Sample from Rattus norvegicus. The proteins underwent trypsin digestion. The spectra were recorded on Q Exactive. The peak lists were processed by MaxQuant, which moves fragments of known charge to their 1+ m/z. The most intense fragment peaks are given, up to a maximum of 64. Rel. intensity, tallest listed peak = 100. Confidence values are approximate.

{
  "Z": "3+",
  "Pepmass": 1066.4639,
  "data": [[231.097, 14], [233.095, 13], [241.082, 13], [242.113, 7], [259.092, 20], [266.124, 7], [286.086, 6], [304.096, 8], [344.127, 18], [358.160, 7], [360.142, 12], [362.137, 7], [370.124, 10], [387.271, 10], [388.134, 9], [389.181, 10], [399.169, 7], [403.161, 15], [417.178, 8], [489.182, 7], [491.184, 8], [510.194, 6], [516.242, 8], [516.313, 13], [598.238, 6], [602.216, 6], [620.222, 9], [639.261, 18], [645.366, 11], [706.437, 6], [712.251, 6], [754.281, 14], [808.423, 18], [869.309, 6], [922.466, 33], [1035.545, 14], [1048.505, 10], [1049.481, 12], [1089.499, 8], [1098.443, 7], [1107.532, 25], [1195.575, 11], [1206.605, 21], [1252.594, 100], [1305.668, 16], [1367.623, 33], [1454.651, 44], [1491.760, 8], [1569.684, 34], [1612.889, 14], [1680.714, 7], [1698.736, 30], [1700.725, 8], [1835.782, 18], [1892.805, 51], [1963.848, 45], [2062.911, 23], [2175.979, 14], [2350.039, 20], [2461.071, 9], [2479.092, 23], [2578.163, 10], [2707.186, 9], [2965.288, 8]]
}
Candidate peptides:
  MTEEEVEM(+15.99)LVAGHEDS(+27.99)NGC(+57.02)INYEELVR (prob. 65%)
Peak identities: 233.095 b2, 266.124 internal AGH, 344.127 b3-H2O, 358.160 internal EEV, 360.142 internal TEE, 362.137 b3, 370.124 internal EEE-H2O, 387.271 y3, 388.134 internal EEE, 489.182 internal TEEE, 491.184 b4, 516.313 y4, 602.216 b5-H2O, 620.222 b5, 645.366 y5, 808.423 y6, 922.466 y7, 1035.545 y8, 1195.575 y9, 1252.594 y10, 1454.651 b13-H2O, 2350.039 y20, 2461.071 y21-H2O, 2479.092 y21, 2578.163 y22, 2707.186 y23, 2965.288 y25